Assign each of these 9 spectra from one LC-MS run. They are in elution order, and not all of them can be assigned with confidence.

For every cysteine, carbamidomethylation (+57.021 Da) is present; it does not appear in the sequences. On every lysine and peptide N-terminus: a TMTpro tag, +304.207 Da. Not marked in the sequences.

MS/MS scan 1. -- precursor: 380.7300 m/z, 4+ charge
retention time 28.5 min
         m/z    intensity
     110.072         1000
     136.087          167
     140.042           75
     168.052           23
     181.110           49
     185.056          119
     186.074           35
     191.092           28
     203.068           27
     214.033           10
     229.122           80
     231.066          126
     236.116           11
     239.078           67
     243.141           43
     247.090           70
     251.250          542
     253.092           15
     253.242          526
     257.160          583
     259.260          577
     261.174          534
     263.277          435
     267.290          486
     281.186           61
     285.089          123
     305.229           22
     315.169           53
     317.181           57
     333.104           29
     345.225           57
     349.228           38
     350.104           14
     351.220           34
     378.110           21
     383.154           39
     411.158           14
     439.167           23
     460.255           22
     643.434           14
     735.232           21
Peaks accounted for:
110.072	Imm-H
257.160	y2-NH3+
345.225	y3+
460.255	y4+
Call: KAHDDAVR
Certainty: 0.80

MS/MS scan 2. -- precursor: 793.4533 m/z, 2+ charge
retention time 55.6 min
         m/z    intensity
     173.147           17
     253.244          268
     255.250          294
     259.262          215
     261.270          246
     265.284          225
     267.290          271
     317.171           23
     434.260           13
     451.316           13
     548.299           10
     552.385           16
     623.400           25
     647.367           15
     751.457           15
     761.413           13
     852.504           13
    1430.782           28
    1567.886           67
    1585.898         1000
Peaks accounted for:
1585.898	precursor+
623.400	y3+
647.367	b3+
751.457	y4+
451.316	y1+
852.504	y5+
548.299	b2+
Call: ENVSTQATK
Certainty: 0.90
Modifications: only the fixed ones | Precursor mass error: -3.0 ppm | Intensity explained: 39%

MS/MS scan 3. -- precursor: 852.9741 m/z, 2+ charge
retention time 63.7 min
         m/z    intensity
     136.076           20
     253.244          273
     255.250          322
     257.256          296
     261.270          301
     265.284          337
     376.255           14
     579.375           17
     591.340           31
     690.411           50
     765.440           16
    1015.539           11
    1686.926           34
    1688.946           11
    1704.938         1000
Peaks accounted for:
1704.938	precursor+
690.411	b5+
591.340	b4+
136.076	Imm-Y
579.375	y2+
765.440	y4+
376.255	b1+
1015.539	y6+
Call: ASGAVYSGEQK
Certainty: 0.90
Modifications: only the fixed ones | Precursor mass error: -0.2 ppm | Intensity explained: 42%

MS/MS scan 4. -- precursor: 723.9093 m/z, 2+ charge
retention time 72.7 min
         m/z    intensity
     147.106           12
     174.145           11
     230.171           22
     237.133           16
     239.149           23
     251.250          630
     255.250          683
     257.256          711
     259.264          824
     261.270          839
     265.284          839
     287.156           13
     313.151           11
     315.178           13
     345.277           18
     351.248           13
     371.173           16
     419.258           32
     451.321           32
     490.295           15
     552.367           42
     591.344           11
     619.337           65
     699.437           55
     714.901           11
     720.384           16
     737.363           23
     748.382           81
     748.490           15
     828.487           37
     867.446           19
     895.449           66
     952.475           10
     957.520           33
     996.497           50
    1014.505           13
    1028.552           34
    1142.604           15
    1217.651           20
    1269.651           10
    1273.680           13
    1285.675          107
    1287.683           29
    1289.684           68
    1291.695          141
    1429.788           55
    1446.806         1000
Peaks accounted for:
1446.806	precursor+
748.382	b4+
895.449	b5+
619.337	b3+
699.437	y3+
996.497	b6+
552.367	y2+
828.487	y4+
1028.552	y6+
957.520	y5+
419.258	b1+
451.321	y1+
720.384	a4+
490.295	b2+
591.344	a3+
714.901	precursor-H2O++
Call: NAEEFTK
Certainty: 0.90
Modifications: only the fixed ones | Precursor mass error: +2.0 ppm | Intensity explained: 23%

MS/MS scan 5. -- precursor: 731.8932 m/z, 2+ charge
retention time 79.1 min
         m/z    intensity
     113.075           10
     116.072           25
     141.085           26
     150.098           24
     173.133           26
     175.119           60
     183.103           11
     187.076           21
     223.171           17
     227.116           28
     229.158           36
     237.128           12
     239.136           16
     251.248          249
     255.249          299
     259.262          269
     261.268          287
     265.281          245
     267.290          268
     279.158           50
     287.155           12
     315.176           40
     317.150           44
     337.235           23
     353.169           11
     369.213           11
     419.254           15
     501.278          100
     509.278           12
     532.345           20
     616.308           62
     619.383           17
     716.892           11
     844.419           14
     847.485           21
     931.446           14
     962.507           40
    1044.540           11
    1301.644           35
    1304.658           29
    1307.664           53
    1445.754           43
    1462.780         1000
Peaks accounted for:
1462.780	precursor+
501.278	y5+
616.308	y6+
175.119	y1+
962.507	b6+
847.485	b5+
532.345	b2+
619.383	b3+
419.254	b1+
931.446	y9+
844.419	y8+
1044.540	y10+
Call: NISLDDASAPR
Certainty: 0.90
Modifications: only the fixed ones | Precursor mass error: -2.0 ppm | Intensity explained: 38%

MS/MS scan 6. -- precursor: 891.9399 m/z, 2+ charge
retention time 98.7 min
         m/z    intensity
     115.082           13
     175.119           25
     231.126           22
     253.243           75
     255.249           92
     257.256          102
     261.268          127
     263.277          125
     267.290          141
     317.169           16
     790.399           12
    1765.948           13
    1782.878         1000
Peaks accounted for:
1782.878	precursor+
175.119	y1+
790.399	y7+
Call: WLCNDQIDASTR
Certainty: 0.60

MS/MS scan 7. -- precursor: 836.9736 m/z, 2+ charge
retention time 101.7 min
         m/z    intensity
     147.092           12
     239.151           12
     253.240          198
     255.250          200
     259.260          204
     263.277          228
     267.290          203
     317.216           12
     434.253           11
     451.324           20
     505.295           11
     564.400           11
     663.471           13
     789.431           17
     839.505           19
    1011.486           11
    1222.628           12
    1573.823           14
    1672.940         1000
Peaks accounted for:
1672.940	precursor+
451.324	y1+
663.471	y3+
1222.628	b9+
505.295	b2+
564.400	y2+
434.253	b1+
Call: EAFAGDDVIK
Certainty: 0.90
Modifications: only the fixed ones | Precursor mass error: -0.1 ppm | Intensity explained: 49%

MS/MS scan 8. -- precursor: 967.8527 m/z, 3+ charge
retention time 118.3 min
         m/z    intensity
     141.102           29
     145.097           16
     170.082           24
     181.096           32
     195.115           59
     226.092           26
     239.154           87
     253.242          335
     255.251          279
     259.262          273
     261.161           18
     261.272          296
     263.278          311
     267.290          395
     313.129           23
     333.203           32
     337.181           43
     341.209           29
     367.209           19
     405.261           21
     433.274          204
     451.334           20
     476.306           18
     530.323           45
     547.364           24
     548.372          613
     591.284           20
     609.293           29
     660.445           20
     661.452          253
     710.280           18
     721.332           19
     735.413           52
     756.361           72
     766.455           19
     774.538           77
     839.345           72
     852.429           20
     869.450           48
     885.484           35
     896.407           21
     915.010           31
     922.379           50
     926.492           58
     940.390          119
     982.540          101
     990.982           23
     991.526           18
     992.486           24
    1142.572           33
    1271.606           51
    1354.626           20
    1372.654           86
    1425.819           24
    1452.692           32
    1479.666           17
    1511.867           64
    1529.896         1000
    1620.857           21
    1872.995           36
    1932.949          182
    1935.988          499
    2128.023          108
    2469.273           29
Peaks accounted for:
1529.896	y11+
548.372	y2+
661.452	y3+
433.274	b1+
2128.023	b17+
1372.654	b10+
774.538	y4+
1511.867	y11-H2O+
926.492	b6+
1271.606	b9+
530.323	b2+
1142.572	b8+
1452.692	b11-NH3+
2469.273	y20+
1354.626	b10-H2O+
261.161	int FI
Call: QPPPDSSEETPPATQNFIIPK
Certainty: 0.90
Modifications: only the fixed ones | Precursor mass error: -1.9 ppm | Intensity explained: 40%

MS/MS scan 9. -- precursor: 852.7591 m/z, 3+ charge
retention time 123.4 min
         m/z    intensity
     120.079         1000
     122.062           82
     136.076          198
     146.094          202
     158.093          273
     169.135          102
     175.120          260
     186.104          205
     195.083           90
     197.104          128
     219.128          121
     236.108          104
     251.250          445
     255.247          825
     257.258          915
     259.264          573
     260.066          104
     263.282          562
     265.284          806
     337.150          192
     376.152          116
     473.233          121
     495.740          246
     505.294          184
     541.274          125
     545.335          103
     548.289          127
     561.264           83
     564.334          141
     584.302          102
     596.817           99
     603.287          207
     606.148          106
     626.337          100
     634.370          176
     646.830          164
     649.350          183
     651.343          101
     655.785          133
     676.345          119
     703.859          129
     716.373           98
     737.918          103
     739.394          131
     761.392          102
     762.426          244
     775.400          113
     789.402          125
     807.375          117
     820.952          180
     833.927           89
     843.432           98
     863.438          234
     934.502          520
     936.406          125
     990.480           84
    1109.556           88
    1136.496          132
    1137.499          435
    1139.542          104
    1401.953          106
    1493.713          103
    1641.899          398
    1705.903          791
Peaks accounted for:
120.079	Imm-F
158.093	y1-NH3+
175.120	y1+
863.438	y7+
603.287	y5+
505.294	b2+
775.400	y14-NH3++
716.373	y6+
990.480	b6+
Call: AEQENNFPTSSIAFLGQNER
Certainty: 0.90
Modifications: only the fixed ones | Precursor mass error: -0.9 ppm | Intensity explained: 17%

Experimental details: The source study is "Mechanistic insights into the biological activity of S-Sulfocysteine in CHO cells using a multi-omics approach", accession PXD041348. The origin of the sample is Cricetulus griseus. Sample details: run type: fraction series; strain: CHO-K1 GS; material: cells; extract: tryptic peptides, high pH reversed-phase fraction; fraction: fraction 2. Digestion enzyme: trypsin. Acquisition was done on timsTOF Pro.